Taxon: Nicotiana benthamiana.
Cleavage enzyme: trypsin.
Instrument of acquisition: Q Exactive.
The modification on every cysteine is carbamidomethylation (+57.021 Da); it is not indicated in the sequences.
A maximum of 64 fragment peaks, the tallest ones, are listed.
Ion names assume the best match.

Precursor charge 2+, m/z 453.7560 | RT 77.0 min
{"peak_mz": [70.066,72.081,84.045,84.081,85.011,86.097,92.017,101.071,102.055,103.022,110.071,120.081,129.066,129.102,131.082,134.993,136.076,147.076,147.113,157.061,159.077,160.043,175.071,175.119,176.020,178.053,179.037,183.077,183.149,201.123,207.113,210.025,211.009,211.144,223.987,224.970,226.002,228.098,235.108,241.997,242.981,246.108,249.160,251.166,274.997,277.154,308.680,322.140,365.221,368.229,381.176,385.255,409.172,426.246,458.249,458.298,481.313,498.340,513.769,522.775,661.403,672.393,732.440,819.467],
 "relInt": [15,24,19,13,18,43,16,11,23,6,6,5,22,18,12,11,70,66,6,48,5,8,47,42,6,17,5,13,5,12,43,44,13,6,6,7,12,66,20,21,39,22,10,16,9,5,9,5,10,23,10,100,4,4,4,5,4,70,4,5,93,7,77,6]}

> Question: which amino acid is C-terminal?
Arginine [R].

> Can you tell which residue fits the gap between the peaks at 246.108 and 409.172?
The gap equals 163.064 and corresponds to tyrosine (Y), which has a residue mass of 163.063.

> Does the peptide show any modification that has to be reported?
No, none.

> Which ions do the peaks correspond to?
Imm-P	70.066
Imm-L/I	86.097
int(SA-CO)	131.082
Imm-Y	136.076
a2	147.076
b2-H2O	157.061
int(SA)	159.077
b2	175.071
y1	175.119
int(LP-CO)	183.149
int(AY-CO)	207.113
int(LP)	211.144
b3-H2O	228.098
int(AY)	235.108
b3	246.108
int(YL-CO)	249.160
int(YL)	277.154
int(SAY)	322.140
y3-NH3	368.229
a4	381.176
y3	385.255
b4	409.172
y4-NH3	481.313
y4	498.340
y5	661.403
y6	732.440
y7	819.467

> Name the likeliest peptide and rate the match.
SSAYLPLR
Confidence in the match: very high
Close rivals: nothing close

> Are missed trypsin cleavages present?
Zero missed sites.

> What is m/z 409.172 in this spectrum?
m/z 409.172 represents b4, namely the first 4 residues (SSAY), charge 1+.

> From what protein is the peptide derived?
Small ribosomal subunit protein bS1c (LOC104248747, A0A1U7YJQ4, Nicotiana sylvestris), residues 125 to 132; the same sequence is also encoded elsewhere (other genes: 1).

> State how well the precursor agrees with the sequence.
The computed m/z is 453.7558; the error is therefore +0.4 ppm.